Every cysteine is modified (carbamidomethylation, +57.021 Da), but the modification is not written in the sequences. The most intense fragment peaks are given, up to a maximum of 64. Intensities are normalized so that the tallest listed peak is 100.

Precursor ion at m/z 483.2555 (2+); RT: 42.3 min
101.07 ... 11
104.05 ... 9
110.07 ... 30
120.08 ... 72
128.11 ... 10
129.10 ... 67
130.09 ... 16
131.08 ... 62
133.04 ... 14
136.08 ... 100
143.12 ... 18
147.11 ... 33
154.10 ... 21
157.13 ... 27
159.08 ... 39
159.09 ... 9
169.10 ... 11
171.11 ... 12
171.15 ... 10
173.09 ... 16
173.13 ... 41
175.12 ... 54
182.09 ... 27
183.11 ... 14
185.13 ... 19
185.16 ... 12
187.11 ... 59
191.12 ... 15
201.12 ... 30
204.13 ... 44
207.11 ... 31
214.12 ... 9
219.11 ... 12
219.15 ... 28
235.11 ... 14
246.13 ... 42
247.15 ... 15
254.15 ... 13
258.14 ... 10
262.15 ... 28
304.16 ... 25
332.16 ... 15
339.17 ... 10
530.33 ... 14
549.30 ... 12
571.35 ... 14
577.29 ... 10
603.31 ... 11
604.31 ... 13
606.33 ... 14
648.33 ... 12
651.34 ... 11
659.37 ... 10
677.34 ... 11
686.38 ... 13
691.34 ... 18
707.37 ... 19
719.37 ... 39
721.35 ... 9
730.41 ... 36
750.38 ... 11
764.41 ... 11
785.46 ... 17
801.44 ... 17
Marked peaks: y1 +R 175.12 | y2 +S 262.15 | y5 +LSD 577.29 | y6 +A 648.33 | y7 +A 719.37 | b2 +VF 247.15 | a2 219.15 | F immonium 120.08
Proposed sequence: VFAALSDSR, secure
Molecular formula: C42H68N12O14
Monoisotopic mass: 964.4978 Da
Error: -1.4 ppm
Share of listed intensity explained: 17%
Bond coverage: 5 of 8
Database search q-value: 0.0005
From protein: Serine/threonine-protein kinase MRCK gamma (CDC42BPG, Q6DT37)
Protein positions: 969-977
Organism: Homo sapiens
Precursor neutral mass: 964.496 Da
Stretches of unproven order: V1-F2, L5-D7

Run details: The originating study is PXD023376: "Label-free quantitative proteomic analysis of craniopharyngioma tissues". The sample was prepared from Homo sapiens. The sample: material: tumor tissue; clinical group: papillary craniopharyngioma. The proteins were cleaved with trypsin. Instrument = Q Exactive Plus; fragmentation = HCD.